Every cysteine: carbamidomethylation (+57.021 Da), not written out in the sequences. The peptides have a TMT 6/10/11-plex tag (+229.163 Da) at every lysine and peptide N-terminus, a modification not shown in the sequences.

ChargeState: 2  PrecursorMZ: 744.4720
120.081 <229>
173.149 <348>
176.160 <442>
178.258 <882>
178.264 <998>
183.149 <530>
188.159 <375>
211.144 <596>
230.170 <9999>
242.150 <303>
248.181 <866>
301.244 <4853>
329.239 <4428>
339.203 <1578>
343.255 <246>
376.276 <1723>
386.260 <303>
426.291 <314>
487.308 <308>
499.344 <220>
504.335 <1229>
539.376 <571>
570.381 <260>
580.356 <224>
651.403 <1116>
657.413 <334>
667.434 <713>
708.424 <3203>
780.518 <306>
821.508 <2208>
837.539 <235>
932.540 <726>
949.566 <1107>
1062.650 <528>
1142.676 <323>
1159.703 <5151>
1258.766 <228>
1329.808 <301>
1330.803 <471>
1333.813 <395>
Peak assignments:
ion	m/z
imm(F)	120.08
int PL-CO	183.15
int PL	211.14
cleaved tag	230.17
int LQ	242.15
a1	301.24
b1	329.24
int PLQ	339.20
y1	376.28
b2	426.29
y2-NH3	487.31
y2	504.34
b3	539.38
y8²⁺	580.36
y3	651.40
b4	667.43
y4	708.42
b5	780.52
y5	821.51
b6	837.54
y6-NH3	932.54
y6	949.57
y7	1062.65
y8-NH3	1142.68
y8	1159.70
Peptide call: VPLQLGFQK
Chance of being right: 0.99
Molecular formula: C65[13C]8H120N14[15N]2O16; Calculated monoisotopic mass: 1486.9277 Da; Share of listed intensity explained: 86%; Cleavages seen: 8 of 8; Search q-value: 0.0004; Measured neutral mass: 1486.929 Da; Order not fixed by the main ion series: none

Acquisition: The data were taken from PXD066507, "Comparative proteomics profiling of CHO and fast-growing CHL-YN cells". organism=Cricetulus griseus. Sample details: tmt channels: CHO-K1-IgG cells, CHL-YN-IgG cells, lung tissue (triplicates); fraction: 23. The sample was digested using trypsin. The measurements used Orbitrap Fusion Lumos as the mass spectrometer and HCD for fragmentation.